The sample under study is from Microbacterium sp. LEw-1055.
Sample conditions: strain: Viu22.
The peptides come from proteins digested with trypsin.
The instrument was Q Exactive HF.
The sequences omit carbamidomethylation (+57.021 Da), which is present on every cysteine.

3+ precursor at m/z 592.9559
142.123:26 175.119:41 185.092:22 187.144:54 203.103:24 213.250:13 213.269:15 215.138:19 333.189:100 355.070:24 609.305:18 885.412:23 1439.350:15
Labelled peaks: y1 175.119; int(PS) 185.092; a2 187.144; int(TT) 203.103; b2 215.138; y3 333.189; y11^2 609.305
Potential peptides:
- ITTEDPSQGFRPDTGR, 90%
Modifications: none; Elemental formula: C74H117N23O28; Calculated mass: 1775.8438 Da; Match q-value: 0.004; Neutral mass: 1775.846 Da; Residues the ladder does not order: I1-T2, T3-D5, P6-D13, T14-G15